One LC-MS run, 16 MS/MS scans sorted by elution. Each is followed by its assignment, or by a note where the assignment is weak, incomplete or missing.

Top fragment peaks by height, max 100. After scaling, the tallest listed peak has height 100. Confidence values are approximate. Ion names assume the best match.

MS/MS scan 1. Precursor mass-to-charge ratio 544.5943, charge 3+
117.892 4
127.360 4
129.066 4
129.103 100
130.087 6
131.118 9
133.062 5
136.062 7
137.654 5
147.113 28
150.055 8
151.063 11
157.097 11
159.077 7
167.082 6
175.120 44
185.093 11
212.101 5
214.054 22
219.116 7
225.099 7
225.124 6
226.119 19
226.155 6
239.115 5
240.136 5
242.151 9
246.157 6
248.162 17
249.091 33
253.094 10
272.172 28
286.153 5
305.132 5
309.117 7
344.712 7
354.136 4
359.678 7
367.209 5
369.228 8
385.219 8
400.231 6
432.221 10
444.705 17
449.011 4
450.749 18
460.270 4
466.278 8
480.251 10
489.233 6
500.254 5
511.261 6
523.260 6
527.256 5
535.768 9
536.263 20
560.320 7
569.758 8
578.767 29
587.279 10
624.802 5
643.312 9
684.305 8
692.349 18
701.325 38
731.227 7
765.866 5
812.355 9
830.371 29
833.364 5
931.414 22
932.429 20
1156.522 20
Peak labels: 147.113 is y1, 248.162 is y2, 385.219 is y3, 500.254 is y4, 587.279 is y5, 701.325 is y6, 830.371 is y7, 931.414 is y8, 1156.522 is y10, 578.767 is y10++, 692.349 is y12++, 765.866 is y13++, 249.091 is b2, 523.260 is b9++, 129.103 is y1-H2O, 130.087 is y1-NH3, 367.209 is y3-H2O, 684.305 is y6-NH3, 812.355 is y7-H2O, 569.758 is y10-H2O++, 185.093 is b2-CH4SO
Putative peptide: TM(+15.99)VKPQTENSDHTK
P(correct): 0.99
Theoretical neutral mass: 1630.7621 Da
Intensity explained: 46%
Cleavages seen: 11 of 13
Source protein: BTB/POZ domain-containing protein 8 (Btbd8, D3YUB6)
Protein positions: 629-642
Species: Mus musculus
Residues whose order the peaks leave open: V3-K4, P5-Q6

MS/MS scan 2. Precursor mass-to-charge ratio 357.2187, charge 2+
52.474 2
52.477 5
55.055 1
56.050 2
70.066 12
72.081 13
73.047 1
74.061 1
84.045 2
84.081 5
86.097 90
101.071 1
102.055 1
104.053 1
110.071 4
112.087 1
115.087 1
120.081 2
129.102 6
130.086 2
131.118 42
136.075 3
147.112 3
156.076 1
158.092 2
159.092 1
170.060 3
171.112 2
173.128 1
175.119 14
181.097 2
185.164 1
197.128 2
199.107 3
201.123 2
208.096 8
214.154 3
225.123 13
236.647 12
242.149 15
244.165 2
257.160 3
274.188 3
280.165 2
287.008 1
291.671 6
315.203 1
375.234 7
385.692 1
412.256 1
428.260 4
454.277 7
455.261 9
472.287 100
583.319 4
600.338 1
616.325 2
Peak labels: 175.119 is y1, 375.234 is y3, 472.287 is y4, 236.647 is y4++, 171.112 is b2, 242.149 is b3, 158.092 is y1-NH3, 454.277 is y4-H2O, 455.261 is y4-NH3, 583.319 is y6-NH3, 291.671 is y6-H2O++, 214.154 is a3, 173.128 is internal SL-CO, 201.123 is internal SL, 70.066 is imm(P), 86.097 is imm(L/I), 112.087 is imm(R-NH3)
Putative peptide: LGAPSLR
P(correct): 0.65

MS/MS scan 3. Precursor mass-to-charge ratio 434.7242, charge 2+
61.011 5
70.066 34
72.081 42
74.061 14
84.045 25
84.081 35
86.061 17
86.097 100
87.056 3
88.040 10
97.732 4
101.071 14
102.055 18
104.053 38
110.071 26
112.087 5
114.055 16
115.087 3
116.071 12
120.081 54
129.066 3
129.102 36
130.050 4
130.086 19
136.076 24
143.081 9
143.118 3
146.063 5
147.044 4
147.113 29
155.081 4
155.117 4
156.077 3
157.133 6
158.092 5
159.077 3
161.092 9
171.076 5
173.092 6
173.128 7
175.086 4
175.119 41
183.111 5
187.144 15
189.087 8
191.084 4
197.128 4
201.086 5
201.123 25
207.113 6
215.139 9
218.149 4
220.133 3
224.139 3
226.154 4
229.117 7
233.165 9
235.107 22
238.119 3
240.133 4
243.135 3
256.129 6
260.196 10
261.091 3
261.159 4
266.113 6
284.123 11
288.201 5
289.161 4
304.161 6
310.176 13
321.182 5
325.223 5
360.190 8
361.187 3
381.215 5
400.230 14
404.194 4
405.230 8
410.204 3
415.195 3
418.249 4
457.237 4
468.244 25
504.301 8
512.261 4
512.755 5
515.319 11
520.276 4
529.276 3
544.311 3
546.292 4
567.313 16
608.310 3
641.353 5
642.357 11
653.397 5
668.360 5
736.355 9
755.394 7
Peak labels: 147.113 is y1, 310.176 is y2, 381.215 is y3, 468.244 is y4, 567.313 is y5, 668.360 is y6, 755.394 is y7, 114.055 is b1, 201.086 is b2, 129.102 is y1-H2O, 130.086 is y1-NH3, 284.123 is b3-H2O, 86.061 is a1, 173.092 is a2, 72.081 is imm(V), 74.061 is imm(T), 84.081 is imm(K-NH3), 136.076 is imm(Y)
Putative peptide: (+42.01)-ASTVSAYK
P(correct): 0.99
Theoretical neutral mass: 867.4338 Da
Intensity explained: 29%
Cleavages seen: 7 of 7
Source protein: Stathmin-3 (Stmn3, O70166)
Protein positions: 2-9
Species: Mus musculus
Residues whose order the peaks leave open: none

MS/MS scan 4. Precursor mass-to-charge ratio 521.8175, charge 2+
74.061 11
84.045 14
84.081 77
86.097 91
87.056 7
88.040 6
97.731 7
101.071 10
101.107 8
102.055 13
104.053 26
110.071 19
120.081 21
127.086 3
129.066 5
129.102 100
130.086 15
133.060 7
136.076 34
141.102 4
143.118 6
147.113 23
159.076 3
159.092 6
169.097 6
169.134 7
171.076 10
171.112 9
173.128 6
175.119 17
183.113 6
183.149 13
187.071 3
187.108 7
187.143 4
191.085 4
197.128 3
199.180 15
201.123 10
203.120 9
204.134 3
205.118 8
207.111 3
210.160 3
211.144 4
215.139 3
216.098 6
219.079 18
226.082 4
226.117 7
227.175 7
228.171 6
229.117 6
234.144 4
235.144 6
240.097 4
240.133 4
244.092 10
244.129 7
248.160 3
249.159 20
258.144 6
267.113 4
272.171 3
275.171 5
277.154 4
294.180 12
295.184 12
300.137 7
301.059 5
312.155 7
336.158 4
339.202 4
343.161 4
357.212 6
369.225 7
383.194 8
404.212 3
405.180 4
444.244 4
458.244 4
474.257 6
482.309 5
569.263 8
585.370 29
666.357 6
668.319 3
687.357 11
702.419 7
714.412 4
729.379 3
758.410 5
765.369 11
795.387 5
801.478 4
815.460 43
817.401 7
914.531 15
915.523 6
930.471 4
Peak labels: 175.119 is y1, 585.370 is y5, 714.412 is y6, 815.460 is y7, 914.531 is y8, 228.171 is b2, 210.160 is b2-H2O, 211.144 is b2-NH3, 101.107 is a1, 74.061 is imm(T), 84.045 is imm(E-H2O), 84.081 is imm(K-NH3), 86.097 is imm(L/I), 102.055 is imm(E)
Putative peptide: KVTEPSILR
P(correct): 0.85
Theoretical neutral mass: 1041.6182 Da
Intensity explained: 31%
Cleavages seen: 5 of 8
Source protein: Kinesin-like protein KIF1A (Kif1a, P33173)
Protein positions: 571-579
Species: Mus musculus
Residues whose order the peaks leave open: P5-L8

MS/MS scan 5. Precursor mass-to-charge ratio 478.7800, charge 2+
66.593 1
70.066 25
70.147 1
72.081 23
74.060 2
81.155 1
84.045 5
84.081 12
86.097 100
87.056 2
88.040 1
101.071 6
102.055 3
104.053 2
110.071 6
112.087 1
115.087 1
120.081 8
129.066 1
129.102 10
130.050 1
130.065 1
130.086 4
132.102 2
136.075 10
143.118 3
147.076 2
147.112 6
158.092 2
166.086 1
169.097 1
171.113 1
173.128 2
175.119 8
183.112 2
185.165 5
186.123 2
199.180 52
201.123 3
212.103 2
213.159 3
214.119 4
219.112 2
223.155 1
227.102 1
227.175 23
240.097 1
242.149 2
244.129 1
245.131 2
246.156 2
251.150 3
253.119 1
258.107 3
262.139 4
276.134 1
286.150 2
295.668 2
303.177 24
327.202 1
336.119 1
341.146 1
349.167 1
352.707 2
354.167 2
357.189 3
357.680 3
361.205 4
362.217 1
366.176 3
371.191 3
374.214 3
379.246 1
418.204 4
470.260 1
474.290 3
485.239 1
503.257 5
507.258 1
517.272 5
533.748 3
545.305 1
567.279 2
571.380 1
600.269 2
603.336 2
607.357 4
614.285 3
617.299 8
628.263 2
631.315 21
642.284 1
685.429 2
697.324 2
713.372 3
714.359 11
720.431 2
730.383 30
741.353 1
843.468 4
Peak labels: no assignments
Putative peptide: no reliable match

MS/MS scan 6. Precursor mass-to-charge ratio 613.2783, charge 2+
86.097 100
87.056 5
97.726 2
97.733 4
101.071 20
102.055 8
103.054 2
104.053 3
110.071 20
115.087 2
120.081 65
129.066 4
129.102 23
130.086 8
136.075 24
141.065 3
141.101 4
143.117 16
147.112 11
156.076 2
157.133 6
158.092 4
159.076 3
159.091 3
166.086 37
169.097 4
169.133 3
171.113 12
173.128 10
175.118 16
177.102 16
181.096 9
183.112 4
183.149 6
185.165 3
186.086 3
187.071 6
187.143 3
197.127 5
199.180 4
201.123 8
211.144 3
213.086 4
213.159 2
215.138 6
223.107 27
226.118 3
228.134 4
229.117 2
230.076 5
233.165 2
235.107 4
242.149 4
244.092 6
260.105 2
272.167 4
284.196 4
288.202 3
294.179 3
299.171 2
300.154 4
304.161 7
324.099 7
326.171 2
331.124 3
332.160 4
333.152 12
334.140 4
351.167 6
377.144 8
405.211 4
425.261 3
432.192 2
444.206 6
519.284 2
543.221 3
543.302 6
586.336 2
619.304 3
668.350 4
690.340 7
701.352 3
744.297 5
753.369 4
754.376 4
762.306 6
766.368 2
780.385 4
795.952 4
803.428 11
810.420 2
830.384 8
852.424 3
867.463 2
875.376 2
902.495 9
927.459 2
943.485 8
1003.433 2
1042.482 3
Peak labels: no assignments
Putative peptide: no reliable match

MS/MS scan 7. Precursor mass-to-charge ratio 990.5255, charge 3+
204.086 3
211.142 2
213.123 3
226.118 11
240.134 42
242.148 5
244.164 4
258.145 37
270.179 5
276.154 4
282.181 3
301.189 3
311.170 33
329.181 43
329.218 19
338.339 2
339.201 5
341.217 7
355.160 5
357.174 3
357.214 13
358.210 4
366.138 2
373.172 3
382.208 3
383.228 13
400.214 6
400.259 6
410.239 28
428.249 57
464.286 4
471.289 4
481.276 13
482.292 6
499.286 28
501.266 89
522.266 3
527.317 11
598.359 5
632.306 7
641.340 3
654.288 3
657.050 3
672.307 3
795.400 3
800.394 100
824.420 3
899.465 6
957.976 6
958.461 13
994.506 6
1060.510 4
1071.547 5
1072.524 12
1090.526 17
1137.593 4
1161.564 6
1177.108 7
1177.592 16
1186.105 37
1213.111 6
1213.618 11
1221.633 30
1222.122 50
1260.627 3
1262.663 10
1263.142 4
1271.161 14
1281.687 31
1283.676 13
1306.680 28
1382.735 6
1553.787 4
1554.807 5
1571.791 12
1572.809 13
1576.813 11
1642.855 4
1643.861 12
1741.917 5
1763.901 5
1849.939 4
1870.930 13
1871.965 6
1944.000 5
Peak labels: no assignments
Putative peptide: unidentified

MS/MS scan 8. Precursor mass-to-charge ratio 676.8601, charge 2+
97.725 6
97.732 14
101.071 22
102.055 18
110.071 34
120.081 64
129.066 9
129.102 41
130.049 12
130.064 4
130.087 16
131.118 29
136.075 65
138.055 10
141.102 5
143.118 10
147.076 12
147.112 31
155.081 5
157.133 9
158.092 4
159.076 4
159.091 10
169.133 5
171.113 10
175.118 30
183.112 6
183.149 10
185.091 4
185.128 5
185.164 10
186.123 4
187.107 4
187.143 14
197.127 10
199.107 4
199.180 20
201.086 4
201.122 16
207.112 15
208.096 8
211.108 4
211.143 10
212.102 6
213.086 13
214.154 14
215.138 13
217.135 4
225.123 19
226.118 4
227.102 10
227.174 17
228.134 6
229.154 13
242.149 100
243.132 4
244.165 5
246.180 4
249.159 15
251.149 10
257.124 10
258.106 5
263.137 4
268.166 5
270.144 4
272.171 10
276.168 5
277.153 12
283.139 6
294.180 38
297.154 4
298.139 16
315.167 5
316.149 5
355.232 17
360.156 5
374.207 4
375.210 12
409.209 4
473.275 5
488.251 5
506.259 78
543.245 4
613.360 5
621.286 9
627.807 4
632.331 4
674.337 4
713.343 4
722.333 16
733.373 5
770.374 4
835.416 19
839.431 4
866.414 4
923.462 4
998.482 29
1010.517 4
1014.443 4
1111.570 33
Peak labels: 147.112 is y1, 294.180 is y2, 409.209 is y3, 506.259 is y4, 621.286 is y5, 722.333 is y6, 835.416 is y7, 998.482 is y8, 1111.570 is y9, 242.149 is b2, 355.232 is b3, 129.102 is y1-H2O, 130.087 is y1-NH3, 276.168 is y2-H2O, 277.153 is y2-NH3, 488.251 is y4-H2O, 225.123 is b2-NH3, 214.154 is a2, 185.091 is internal DP-CO, 187.143 is internal LT-CO, 197.127 is internal LT-H2O, 213.086 is internal DP, 215.138 is internal LT, 360.156 is internal PDF, 101.071 is imm(Q), 120.081 is imm(F), 136.075 is imm(Y)
Putative peptide: IQIYLTDPDFK
P(correct): 0.99
Theoretical neutral mass: 1351.7024 Da
Intensity explained: 54%
Cleavages seen: 9 of 10
Source protein: E3 ubiquitin-protein ligase TTC3 (Ttc3, O88196)
Protein positions: 662-672
Species: Mus musculus
Residues whose order the peaks leave open: I1-Q2

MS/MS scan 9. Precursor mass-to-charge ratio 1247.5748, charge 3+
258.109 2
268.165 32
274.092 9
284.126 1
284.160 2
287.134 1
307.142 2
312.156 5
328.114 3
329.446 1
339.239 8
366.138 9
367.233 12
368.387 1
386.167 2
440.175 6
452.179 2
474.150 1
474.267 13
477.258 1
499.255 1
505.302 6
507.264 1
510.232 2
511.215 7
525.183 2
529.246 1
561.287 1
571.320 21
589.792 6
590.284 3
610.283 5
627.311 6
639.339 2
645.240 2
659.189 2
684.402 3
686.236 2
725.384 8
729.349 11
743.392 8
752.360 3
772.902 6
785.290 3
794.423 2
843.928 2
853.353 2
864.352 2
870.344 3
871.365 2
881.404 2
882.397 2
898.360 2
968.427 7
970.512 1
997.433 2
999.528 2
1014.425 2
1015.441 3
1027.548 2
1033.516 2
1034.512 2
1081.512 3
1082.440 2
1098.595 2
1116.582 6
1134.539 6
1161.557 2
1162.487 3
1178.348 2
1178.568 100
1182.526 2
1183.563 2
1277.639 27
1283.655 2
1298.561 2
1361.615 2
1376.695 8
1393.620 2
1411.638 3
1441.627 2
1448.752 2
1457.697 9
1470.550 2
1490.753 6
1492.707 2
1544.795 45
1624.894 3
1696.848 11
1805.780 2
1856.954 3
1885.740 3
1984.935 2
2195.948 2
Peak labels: no assignments
Putative peptide: unassigned

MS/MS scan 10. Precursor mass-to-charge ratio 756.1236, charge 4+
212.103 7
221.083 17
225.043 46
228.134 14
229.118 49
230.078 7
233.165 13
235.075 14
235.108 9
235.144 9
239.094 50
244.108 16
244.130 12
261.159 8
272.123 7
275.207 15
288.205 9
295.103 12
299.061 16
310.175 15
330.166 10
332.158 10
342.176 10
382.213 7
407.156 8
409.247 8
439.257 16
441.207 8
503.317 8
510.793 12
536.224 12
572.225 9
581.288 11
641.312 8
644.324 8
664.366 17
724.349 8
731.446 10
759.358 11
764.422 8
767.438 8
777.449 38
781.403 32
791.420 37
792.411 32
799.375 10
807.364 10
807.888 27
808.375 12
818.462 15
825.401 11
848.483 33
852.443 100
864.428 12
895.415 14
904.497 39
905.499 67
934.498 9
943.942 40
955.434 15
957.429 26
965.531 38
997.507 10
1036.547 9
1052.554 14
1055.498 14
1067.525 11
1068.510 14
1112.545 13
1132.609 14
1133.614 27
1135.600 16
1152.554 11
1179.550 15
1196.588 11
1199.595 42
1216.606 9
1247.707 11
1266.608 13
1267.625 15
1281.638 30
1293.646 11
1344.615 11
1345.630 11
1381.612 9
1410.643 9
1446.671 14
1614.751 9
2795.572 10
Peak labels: no assignments
Putative peptide: no confident match

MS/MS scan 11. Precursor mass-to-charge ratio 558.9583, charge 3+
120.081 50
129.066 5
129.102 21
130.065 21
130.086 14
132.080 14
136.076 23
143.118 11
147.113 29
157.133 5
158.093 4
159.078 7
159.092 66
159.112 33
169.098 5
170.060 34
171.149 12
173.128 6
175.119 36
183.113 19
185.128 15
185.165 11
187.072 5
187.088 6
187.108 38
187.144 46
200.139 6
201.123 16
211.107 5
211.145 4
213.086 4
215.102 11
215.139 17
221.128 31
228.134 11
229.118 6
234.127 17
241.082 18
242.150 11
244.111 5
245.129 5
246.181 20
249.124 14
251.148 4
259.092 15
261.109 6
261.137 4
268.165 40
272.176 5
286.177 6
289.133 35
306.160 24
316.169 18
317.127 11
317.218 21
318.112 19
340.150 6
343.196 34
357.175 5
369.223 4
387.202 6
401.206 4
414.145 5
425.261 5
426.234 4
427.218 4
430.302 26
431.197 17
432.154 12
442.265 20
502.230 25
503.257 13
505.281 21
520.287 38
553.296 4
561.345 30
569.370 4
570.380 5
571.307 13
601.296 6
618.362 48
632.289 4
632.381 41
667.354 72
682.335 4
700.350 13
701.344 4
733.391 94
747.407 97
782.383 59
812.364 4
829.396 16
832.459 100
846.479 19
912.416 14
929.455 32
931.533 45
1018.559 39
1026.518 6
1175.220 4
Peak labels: no assignments
Putative peptide: no confident match

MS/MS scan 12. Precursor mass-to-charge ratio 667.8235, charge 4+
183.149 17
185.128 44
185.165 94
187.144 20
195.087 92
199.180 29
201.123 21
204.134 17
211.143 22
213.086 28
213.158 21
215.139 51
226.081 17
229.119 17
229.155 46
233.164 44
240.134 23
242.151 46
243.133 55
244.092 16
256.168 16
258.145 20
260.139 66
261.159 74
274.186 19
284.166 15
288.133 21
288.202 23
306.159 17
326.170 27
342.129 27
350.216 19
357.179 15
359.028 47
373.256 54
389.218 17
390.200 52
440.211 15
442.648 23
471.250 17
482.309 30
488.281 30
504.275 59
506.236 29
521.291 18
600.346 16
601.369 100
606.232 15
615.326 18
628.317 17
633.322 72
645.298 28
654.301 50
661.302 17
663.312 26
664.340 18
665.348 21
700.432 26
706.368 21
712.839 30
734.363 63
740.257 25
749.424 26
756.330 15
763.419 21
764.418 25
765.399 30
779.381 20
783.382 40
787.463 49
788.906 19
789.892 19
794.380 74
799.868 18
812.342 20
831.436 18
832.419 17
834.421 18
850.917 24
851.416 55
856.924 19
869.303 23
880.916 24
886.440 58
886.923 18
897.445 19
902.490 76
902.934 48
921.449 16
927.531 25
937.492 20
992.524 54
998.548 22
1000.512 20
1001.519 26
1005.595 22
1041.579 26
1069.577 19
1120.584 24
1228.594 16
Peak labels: 288.202 is y2, 504.275 is y4, 633.322 is y5, 734.363 is y6, 897.445 is y7, 645.298 is b5, 663.312 is b11++, 712.839 is b12++, 794.380 is b13++, 850.917 is b14++, 886.440 is b15++, 440.211 is y7-H2O++, 832.419 is y14-NH3++, 756.330 is b6-H2O, 654.301 is b11-H2O++
Putative peptide: ERDPFEVDLSHVYLAYTEESLR
P(correct): 0.90
Theoretical neutral mass: 2667.2817 Da
Intensity explained: 18%
Cleavages seen: 10 of 21
Source protein: Kinesin-like protein KIF3A (Kif3a, P28741)
Protein positions: 642-663
Species: Mus musculus
Residues whose order the peaks leave open: E1-F5, E6-H11, E19-S20, L21-R22

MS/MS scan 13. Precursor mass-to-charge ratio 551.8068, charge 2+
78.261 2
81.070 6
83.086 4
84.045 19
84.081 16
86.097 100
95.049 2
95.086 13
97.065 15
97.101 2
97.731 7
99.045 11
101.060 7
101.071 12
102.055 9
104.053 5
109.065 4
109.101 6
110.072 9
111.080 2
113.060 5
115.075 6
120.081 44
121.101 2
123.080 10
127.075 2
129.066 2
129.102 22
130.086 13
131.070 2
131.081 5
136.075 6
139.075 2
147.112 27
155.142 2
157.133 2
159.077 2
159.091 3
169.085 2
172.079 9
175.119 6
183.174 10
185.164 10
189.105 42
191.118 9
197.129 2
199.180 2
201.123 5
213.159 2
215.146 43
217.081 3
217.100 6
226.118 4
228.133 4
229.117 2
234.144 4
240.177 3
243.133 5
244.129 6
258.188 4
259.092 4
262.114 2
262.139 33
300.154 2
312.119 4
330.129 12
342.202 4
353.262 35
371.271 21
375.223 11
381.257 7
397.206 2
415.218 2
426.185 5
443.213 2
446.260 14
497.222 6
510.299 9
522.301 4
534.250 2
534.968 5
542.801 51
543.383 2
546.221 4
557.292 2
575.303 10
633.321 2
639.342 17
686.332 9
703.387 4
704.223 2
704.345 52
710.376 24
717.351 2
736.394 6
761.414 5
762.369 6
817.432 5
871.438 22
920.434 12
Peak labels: no assignments
Putative peptide: unassigned

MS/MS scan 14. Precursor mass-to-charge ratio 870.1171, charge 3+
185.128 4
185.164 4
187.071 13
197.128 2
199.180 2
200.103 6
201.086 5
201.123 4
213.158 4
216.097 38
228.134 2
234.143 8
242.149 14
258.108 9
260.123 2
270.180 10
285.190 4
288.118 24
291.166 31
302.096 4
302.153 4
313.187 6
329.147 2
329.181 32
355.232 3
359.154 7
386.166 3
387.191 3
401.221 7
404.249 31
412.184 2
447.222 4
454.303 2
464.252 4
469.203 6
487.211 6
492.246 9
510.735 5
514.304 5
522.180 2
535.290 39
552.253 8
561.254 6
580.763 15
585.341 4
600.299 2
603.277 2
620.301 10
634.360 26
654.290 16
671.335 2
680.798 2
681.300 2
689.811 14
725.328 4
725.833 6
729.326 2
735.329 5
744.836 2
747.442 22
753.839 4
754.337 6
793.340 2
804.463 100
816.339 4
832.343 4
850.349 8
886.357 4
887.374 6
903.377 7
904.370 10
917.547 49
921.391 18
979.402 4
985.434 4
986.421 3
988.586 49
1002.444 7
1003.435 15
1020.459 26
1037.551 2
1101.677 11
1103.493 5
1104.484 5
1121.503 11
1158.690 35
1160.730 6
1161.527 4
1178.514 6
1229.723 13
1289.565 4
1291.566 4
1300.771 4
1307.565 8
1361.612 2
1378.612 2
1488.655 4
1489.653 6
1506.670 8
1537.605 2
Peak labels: no assignments
Putative peptide: unknown

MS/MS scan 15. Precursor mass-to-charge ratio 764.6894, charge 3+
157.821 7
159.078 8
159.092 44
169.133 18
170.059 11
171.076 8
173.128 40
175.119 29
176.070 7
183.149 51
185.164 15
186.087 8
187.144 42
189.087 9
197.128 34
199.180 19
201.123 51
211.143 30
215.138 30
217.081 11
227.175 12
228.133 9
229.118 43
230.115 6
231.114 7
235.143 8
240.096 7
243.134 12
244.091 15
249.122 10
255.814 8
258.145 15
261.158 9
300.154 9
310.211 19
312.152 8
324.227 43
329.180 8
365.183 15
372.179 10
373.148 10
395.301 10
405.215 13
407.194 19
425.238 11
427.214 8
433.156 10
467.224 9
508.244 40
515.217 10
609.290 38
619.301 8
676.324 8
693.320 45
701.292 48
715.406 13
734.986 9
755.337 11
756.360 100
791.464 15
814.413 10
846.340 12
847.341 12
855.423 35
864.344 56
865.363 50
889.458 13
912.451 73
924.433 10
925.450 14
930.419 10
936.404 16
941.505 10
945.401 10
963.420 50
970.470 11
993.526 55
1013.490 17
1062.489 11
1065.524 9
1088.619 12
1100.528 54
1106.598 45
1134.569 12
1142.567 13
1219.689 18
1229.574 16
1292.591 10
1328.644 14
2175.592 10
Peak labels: no assignments
Putative peptide: none found

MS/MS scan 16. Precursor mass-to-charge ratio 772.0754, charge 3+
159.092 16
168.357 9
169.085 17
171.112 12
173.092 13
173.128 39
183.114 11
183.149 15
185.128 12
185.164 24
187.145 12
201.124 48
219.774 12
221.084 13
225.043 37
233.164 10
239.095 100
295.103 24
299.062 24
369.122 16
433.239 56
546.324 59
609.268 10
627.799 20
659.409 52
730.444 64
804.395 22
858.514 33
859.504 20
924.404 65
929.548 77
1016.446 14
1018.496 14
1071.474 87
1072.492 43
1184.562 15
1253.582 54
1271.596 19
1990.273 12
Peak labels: no assignments
Putative peptide: unassigned

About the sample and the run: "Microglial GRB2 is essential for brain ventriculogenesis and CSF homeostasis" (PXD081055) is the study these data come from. Origin (species): Mus musculus. Conditions of this sample: material: whole brain; genotype: wild type (Grb2 fl/fl control). Digestion enzyme: trypsin. The mass spectrometer used was Q Exactive Plus, with HCD as the fragmentation method.